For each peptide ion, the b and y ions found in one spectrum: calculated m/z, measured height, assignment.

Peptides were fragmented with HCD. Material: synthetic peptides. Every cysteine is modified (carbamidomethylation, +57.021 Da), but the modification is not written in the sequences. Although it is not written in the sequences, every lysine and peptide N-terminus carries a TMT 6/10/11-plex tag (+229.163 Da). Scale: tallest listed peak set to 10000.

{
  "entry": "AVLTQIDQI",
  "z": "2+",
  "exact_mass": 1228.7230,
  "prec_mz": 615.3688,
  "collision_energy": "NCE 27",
  "mz": [132.102,260.160,375.187,400.276,488.271,513.360,614.407,742.466,855.550,970.577,1098.636],
  "h": [400,2100,1500,700,300,2800,1700,10000,5200,4700,700],
  "ann": ["y_1","y_2","y_3","b_2","y_4","b_3","b_4","b_5","b_6","b_7","b_8"]
}

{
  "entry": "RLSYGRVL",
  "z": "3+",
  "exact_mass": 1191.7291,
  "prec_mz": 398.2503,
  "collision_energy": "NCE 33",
  "mz": [132.102,193.639,194.139,231.170,250.181,293.697,304.182,375.229,386.271,387.271,403.740,404.240,444.293,607.356,694.388,807.472],
  "h": [2529,2988,575,920,804,690,460,804,345,575,2413,920,10000,4712,3562,1265],
  "ann": ["y_1","b_1^2","y_3^2","y_2","b_2^2","b_3^2","y_5^2","b_4^2","b_1","y_3","b_5^2","y_7^2","y_4","y_5","y_6","y_7"]
}

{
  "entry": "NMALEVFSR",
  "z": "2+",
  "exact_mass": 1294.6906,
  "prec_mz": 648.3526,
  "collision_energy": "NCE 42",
  "mz": [175.119,262.151,344.213,409.219,475.254,508.288,546.291,637.330,659.375,750.414,788.417,821.452,887.486,952.492],
  "h": [10000,2000,5400,1500,4800,4099,8301,900,5498,900,9902,1300,1899,1200],
  "ann": ["y_1","y_2","b_1","y_3","b_2","y_4","b_3","y_5","b_4","y_6","b_5","y_7","b_6","y_8"]
}

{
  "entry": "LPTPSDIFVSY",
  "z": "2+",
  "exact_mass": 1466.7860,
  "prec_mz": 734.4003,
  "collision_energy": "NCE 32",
  "mz": [182.081,269.113,343.254,368.182,541.355,725.440,840.466,953.551,1100.619,1199.687],
  "h": [1000,1899,800,200,2900,400,10000,6099,3701,800],
  "ann": ["y_1","y_2","b_1","y_3","b_3","b_5","b_6","b_7","b_8","b_9"]
}

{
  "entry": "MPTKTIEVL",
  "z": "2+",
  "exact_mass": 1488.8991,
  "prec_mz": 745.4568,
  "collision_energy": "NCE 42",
  "mz": [132.102,231.170,360.213,361.211,458.263,458.788,473.297,509.312,559.311,565.355,565.854,630.375,679.910,916.569,931.603,1017.617,1032.650,1129.703,1130.701,1259.743],
  "h": [300,1600,400,10000,500,1600,300,4500,700,500,2300,4600,400,200,400,300,200,1801,800,100],
  "ann": ["y_1","y_2","y_3","b_1","b_2","b_4^2","y_4","b_5^2","b_3","y_8^2","b_6^2","b_7^2","b_8^2","b_4","y_6","b_5","y_7","y_8","b_6","b_7"]
}

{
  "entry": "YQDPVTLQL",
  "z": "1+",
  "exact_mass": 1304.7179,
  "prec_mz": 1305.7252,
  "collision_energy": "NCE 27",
  "mz": [260.160,393.234,521.292,636.319,670.413,733.372,832.440,913.499,933.488,1046.572,1174.631],
  "h": [100,400,1100,10000,800,300,2500,200,1899,3000,3000],
  "ann": ["y_2","b_1","b_2","b_3","y_6","b_4","b_5","y_8","b_6","b_7","b_8"]
}

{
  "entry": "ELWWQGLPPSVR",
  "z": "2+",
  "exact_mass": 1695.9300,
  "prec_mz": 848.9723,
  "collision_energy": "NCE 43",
  "mz": [175.119,359.213,458.272,472.297,555.325,658.376,668.409,725.430,844.456,853.489,972.514,1029.536,1039.568,1225.648,1338.732],
  "h": [4399,10000,1000,6299,5200,4600,1000,1801,2000,1000,1000,1700,1500,900,1200],
  "ann": ["y_1","b_1","y_4","b_2","y_5","b_3","y_6","y_7","b_4","y_8","b_5","b_6","y_9","y_10","y_11"]
}

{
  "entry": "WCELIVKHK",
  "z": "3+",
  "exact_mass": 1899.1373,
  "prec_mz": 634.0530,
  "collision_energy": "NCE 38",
  "mz": [257.171,376.276,416.250,435.800,485.334,513.335,541.876,576.280,598.418,662.939,694.412,705.323,742.955,762.942,818.407,870.593,931.491,969.661,1030.559,1082.745],
  "h": [300,10000,3701,2000,3101,7100,1801,1300,2800,900,4399,3301,3999,2100,3201,1801,2300,1400,1200,500],
  "ann": ["y_2^2","y_1","b_1","y_3^2","y_4^2","y_2","y_5^2","b_2","y_6^2","y_7^2","b_7^2","b_3","y_8^2","b_8^2","b_4","y_3","b_5","y_4","b_6","y_5"]
}